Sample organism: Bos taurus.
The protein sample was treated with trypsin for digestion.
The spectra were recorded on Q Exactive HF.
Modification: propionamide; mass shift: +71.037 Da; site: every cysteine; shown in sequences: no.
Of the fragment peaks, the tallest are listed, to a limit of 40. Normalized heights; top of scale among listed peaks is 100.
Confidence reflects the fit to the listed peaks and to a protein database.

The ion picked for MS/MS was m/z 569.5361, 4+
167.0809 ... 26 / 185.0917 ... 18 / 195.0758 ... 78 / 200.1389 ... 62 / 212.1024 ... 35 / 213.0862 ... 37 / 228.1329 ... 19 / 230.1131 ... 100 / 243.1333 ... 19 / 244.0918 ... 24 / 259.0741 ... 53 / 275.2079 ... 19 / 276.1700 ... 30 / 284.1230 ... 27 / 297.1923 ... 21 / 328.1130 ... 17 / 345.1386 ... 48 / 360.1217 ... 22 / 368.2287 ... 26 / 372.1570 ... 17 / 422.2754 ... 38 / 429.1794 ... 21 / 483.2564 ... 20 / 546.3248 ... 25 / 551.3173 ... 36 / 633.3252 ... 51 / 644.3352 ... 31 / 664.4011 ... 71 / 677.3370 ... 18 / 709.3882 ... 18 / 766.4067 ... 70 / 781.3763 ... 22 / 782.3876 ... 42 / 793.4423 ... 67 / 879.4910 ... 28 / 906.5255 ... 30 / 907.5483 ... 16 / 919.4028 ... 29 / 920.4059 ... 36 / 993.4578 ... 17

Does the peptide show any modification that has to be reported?
Yes, the peptide is modified: oxidation on M13.

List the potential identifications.
* TQDPAKAPNSPDM(ox)LEIEFKK: 0.99

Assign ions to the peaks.
int(SP-18) = 167.0809, int(SP) = 185.0917, int(AK) = 200.1389, b2-18 = 212.1024, b2-17 = 213.0862, b2 = 230.1131, int(LE) = 243.1333, int(QD) = 244.0918, y2 = 275.2079, int(FK) = 276.1700, int(DPA) = 284.1230, int(PAK) = 297.1923, b3-17 = 328.1130, b3 = 345.1386, int(PDM(ox)) = 360.1217, int(PAKA) = 368.2287, y3 = 422.2754, y4 = 551.3173, y10^2 = 633.3252, y17^3 = 644.3352, y5 = 664.4011, y13^2 = 782.3876, y6 = 793.4423, y7 = 906.5255, b10-17 = 993.4578

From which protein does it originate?
Argininosuccinate synthase (ASS1, P14568), residues 210 to 229.

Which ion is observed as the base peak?
m/z 230.1131: b2, the first 2 residues (TQ), charge 1+.

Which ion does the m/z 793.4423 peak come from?
The annotation at m/z 793.4423 is y6, which stands for the last 6 residues (EIEFKK), charge 1+.

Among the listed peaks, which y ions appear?
y2, y3, y4, y5, y6, y7, y10, y13 and y17.